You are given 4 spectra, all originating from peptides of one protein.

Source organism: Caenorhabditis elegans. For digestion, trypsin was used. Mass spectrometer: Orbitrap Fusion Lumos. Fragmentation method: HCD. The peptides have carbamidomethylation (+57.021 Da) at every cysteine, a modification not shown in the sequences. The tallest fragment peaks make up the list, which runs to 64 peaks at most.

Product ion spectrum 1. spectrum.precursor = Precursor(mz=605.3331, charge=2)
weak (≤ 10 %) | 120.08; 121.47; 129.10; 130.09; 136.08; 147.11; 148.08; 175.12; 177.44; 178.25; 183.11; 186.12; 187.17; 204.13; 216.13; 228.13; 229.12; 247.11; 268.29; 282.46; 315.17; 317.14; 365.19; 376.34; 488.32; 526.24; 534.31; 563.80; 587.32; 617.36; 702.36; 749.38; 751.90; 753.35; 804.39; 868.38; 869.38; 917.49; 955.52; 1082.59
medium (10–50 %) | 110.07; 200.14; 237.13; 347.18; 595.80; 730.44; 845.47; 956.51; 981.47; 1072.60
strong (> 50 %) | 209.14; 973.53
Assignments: 110.07 imm(H) | 175.12 y1+ | 200.14 VQ-CO internal | 209.14 a2+ | 228.13 VQ internal | 229.12 DL internal | 237.13 b2+ | 347.18 b3-H2O+ | 365.19 b3+ | 488.32 y4+ | 617.36 y5+ | 730.44 y6+ | 845.47 y7+ | 955.52 y8-H2O+ | 956.51 y8-NH3+ | 973.53 y8+ | 1072.60 y9+
Leading candidate: HVQDLELSLR (99%)

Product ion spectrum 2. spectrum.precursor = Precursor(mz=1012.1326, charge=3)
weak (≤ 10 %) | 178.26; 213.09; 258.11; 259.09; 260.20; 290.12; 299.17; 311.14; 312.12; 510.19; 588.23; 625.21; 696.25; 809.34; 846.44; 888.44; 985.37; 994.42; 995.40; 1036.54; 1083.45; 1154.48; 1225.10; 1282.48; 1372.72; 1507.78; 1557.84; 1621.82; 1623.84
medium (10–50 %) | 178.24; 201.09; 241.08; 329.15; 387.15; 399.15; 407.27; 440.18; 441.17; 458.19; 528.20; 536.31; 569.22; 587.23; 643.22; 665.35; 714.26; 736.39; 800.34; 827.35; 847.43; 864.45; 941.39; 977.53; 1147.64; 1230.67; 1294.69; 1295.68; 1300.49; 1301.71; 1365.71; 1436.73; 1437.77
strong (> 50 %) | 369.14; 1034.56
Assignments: 201.09 AE internal | 213.09 PD internal | 241.08 b2-H2O+ | 258.11 EQ internal | 259.09 b2+ | 260.20 y2+ | 290.12 AAM(+15.99) internal | 299.17 ALN internal | 311.14 EQA-H2O internal | 329.15 EQA internal | 369.14 b3-H2O+ | 387.15 b3+ | 399.15 EPDG internal | 407.27 y3+ | 440.18 b4-H2O+ | 441.17 b4-NH3+ | 458.19 b4+ | 528.20 PDGEE internal | 536.31 y4+ | 569.22 b5-H2O+ | 587.23 b5+ | 643.22 PDGEED internal | 665.35 y5+ | 736.39 y6+ | 846.44 y7-H2O+ | 847.43 y7-NH3+ | 864.45 y7+ | 977.53 y8+ | 985.37 b9+ | 1034.56 y9+ | 1147.64 y10+ | 1282.48 b12-H2O+ | 1294.69 y11+ | 1300.49 b12+ | 1301.71 y12-CH4SO+ | 1365.71 y12+ | 1436.73 y13+ | 1507.78 y14+ | 1557.84 y15-CH4SO+ | 1621.82 y15+
Leading candidate: EEQAEPDGEEDALNAAAM(+15.99)LGIQAEEFLK (99%)

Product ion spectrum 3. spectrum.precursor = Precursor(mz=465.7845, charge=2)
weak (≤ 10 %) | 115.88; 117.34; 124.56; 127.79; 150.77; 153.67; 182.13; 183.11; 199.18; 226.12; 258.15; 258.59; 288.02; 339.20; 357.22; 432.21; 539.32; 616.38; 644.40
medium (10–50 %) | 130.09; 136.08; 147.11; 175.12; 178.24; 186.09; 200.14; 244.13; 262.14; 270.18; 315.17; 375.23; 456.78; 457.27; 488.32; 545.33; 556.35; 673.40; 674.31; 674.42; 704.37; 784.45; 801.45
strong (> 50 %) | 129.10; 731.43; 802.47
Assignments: 129.10 y1-H2O+ | 130.09 y1-NH3+ | 147.11 y1+ | 182.13 b2-H2O+ | 183.11 b2-NH3+ | 200.14 b2+ | 244.13 y2-H2O+ | 258.15 ASV internal | 262.14 y2+ | 270.18 VGI internal | 315.17 ASVG internal | 357.22 y3-H2O+ | 375.23 y3+ | 456.78 parent-H2O++ | 457.27 parent-NH3++ | 539.32 b6-NH3+ | 545.33 y5+ | 556.35 b6+ | 644.40 y6+ | 731.43 y7+ | 784.45 b8+ | 802.47 y8+
Leading candidate: KASVGILDK (99%)

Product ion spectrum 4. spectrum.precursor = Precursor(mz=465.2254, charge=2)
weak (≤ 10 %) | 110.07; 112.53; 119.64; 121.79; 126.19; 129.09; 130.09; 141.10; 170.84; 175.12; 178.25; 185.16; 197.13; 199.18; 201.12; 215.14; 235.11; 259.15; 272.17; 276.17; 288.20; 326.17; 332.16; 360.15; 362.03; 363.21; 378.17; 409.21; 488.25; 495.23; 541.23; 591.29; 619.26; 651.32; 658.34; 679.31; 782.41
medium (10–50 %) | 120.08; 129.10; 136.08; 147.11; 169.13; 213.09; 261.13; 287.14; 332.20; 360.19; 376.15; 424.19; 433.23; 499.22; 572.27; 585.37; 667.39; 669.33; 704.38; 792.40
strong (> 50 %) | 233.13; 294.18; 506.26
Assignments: 120.08 imm(F) | 129.10 y1-H2O+ | 130.09 y1-NH3+ | 136.08 imm(Y) | 147.11 y1+ | 197.13 b2-CH4SO+ | 213.09 PD internal | 233.13 a2+ | 261.13 b2+ | 276.17 y2-H2O+ | 294.18 y2+ | 360.15 PDF internal | 360.19 b3-CH4SO+ | 376.15 YPD internal | 409.21 y3+ | 424.19 b3+ | 433.23 parent-CH4SO++ | 488.25 y4-H2O+ | 506.26 y4+ | 572.27 b5-CH4SO+ | 651.32 y5-H2O+ | 669.33 y5+ | 782.41 y6+
Leading candidate: M(+15.99)LYPDFK (99%)

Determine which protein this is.
Myosin-3 (myo-3, P12844).